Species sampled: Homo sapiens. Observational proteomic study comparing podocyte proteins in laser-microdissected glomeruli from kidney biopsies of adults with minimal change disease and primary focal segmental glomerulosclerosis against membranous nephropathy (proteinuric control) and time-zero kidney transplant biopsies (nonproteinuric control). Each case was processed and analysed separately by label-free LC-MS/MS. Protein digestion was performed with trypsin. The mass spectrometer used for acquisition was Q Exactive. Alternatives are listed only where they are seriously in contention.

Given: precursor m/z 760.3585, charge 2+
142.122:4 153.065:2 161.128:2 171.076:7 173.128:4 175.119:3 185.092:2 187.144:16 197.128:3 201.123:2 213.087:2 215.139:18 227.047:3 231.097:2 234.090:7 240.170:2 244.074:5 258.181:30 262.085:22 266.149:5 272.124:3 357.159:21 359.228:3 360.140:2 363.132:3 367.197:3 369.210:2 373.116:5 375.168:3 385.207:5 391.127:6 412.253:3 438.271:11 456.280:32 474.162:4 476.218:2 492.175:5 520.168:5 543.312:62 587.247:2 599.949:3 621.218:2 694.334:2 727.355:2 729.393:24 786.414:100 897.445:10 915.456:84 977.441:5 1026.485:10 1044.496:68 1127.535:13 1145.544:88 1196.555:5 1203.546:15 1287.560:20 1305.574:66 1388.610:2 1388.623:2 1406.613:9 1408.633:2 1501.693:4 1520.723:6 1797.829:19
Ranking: unassigned
Neutral mass: 1518.702 Da